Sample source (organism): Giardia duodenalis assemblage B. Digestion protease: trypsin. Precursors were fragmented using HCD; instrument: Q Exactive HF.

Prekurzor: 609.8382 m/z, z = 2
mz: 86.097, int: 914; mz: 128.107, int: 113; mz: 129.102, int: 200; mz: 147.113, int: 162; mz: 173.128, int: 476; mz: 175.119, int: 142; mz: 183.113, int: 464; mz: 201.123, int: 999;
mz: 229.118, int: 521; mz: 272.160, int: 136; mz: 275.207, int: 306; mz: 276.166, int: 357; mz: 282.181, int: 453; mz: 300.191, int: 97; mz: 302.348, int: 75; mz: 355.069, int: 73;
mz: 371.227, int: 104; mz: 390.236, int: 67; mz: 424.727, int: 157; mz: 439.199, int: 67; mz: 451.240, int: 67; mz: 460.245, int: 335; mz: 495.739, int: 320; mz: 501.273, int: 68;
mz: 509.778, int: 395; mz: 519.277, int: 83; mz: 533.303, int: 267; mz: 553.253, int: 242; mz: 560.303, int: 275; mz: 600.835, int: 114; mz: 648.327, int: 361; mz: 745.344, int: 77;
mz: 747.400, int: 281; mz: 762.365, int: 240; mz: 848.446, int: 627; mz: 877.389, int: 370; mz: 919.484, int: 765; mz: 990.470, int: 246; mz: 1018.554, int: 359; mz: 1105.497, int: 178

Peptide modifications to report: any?
No modifications to list.

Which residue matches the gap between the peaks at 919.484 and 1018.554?
Difference 99.070, in line with valine (V) (residue mass 99.068).

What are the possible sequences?
* VTVATVDKETR (confidence 0.99)

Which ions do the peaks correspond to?
201.12 → b2
919.48 → y8
848.45 → y7
173.13 → a2
183.11 → b2-H2O
282.18 → b3-H2O
509.78 → y9++
648.33 → y5
1018.55 → y9
276.17 → y2
460.25 → y8++
747.40 → y6
560.30 → y10++
533.30 → y4
424.73 → y7++
175.12 → y1
272.16 → internal TVA
600.84 → prec-H2O++
371.23 → b4
300.19 → b3
451.24 → y8-H2O++
Apparently also in the isolation window: LDLDNEEDKK [z=2] - y1 147.11, b2 229.12, y2 275.21, y3 390.24, y4 519.28, y6 762.37, y7 877.39, y8 990.47, y9 1105.50